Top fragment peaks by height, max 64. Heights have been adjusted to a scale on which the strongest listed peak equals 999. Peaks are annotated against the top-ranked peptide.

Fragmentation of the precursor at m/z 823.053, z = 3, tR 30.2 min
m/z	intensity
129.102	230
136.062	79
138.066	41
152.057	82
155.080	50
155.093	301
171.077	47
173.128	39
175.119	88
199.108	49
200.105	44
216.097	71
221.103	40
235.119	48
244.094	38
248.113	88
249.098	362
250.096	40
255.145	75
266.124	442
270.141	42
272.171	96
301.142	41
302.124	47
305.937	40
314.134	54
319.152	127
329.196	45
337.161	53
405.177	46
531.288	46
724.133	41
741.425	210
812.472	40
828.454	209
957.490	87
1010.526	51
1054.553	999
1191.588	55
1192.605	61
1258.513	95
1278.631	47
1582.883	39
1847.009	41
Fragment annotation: 175.119 y1 +R | 272.171 y2 +P | 531.288 y5 +SAT | 741.425 y7 +PL | 828.454 y8 +S | 957.490 y9 +E | 1054.553 y10 +P | 1278.631 y12 +SH | 266.124 b2 +HQ | 337.161 b3 +A | 255.145 y2-NH3 | 248.113 b2-H2O | 249.098 b2-NH3 | 319.152 b3-H2O | 405.177 b8-H2O++ | 1258.513 b13-H2O | 199.108 internal-TP | 200.105 internal-QA | 216.097 internal-TN | 235.119 internal-HP | 314.134 internal-PES
Putative peptide: HQATNTSSSSSTSHPESPLSATPR - 90%
Mods: none | Calculated mass: 2466.1371 Da | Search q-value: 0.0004 | Specificity: one end was not made by the enzyme

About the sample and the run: Recorded for this sample: material: conidial surface peptides (trypsin shaving); medium: potato dextrose agar. Protein cleavage by trypsin. Instrument for these spectra: Q Exactive HF.